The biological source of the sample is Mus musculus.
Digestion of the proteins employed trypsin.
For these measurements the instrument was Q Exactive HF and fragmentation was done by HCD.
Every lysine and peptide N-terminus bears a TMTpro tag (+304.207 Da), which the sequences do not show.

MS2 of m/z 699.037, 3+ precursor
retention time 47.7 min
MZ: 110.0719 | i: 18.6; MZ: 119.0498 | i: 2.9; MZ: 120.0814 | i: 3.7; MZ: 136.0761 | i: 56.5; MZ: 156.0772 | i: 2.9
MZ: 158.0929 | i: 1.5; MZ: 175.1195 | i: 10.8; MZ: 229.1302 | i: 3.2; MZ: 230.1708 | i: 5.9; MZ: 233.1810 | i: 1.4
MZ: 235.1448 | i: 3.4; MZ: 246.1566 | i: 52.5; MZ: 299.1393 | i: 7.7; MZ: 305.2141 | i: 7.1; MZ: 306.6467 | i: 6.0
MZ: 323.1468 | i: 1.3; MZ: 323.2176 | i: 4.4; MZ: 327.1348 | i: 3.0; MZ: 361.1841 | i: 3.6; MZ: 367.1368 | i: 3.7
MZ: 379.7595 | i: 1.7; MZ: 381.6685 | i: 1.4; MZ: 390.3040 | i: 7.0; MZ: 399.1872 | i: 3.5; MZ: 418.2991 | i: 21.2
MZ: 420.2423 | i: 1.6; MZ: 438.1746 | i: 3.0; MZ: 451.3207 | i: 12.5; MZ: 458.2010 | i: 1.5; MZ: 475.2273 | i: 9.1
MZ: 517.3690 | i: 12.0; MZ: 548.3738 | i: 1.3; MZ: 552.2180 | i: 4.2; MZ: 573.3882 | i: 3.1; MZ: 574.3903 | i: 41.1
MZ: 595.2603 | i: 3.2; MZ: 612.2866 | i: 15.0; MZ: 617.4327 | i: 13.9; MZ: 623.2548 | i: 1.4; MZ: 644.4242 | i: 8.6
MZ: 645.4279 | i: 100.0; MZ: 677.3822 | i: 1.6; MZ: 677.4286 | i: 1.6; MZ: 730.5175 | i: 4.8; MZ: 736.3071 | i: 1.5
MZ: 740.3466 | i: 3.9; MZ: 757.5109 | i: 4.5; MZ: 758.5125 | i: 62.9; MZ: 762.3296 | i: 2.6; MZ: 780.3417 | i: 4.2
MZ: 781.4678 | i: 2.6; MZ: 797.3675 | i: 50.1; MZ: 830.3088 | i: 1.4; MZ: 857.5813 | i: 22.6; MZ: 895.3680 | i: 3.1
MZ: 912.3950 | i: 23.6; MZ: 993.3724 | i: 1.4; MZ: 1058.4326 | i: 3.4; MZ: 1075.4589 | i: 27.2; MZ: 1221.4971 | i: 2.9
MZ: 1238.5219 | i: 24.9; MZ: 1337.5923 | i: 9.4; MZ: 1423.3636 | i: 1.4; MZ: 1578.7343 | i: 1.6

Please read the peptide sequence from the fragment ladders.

A neutral mass of 2094.089 Da follows from the precursor at m/z 699.037 with charge 3+.

y ladder, read from the C-terminal end, beginning with water plus a proton (19.018):
y1 175.1195: +156.1017 = R
y2 246.1566: +71.0371 = A
y3 361.1841: +115.0275 = D
y4 475.2273: +114.0432 = N
y5 612.2866: +137.0593 = H
y6 740.3466: +128.0600 = Q
y7 797.3675: +57.0209 = G
y8 912.3950: +115.0275 = D
y9 1075.4589: +163.0639 = Y
y10 1238.5219: +163.0630 = Y
y11 1337.5923: +99.0704 = V
y 1578.7343: +241.1420 = a gap that fits L/I + Q (order open)
MH+ - last y ion: 516.36 = a gap that fits L/I + V, after taking off the terminal +304.21 (order open)

b series read N-terminus first; origin at a proton (1.007):
b1 418.2991: +417.2918 = L/I with the terminal +304.21
b2 517.3690: +99.0699 = V
b3 574.3903: +57.0213 = G
b4 645.4279: +71.0376 = A
b5 758.5125: +113.0846 = L/I
b6 857.5813: +99.0688 = V

The peptide that matches is LVGAIVYYDGQHNDAR, with a calculated mass of 2094.082 Da. Note that the steps do not separate L from I.

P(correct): 0.99
Ion assignments: 175.1195 is y1, 246.1566 is y2, 361.1841 is y3, 475.2273 is y4, 612.2866 is y5, 306.6467 is y5^2, 740.3466 is y6, 797.3675 is y7, 399.1872 is y7^2, 912.3950 is y8, 1075.4589 is y9, 1238.5219 is y10, 1337.5923 is y11, 1578.7343 is y14, 418.2991 is b1, 517.3690 is b2, 574.3903 is b3, 645.4279 is b4, 758.5125 is b5, 857.5813 is b6, 158.0929 is y1-NH3, 229.1302 is y2-NH3, 458.2010 is y4-NH3, 595.2603 is y5-NH3, 780.3417 is y7-NH3, 895.3680 is y8-NH3, 1058.4326 is y9-NH3, 1221.4971 is y10-NH3, 390.3040 is a1, 617.4327 is a4, 730.5175 is a5, 299.1393 is YY-CO internal, 323.1468 is GQH internal, 327.1348 is YY internal, 367.1368 is HND internal, 438.1746 is DGQH internal, 110.0719 is imm. H, 136.0761 is imm. Y, 305.2141 is whole tag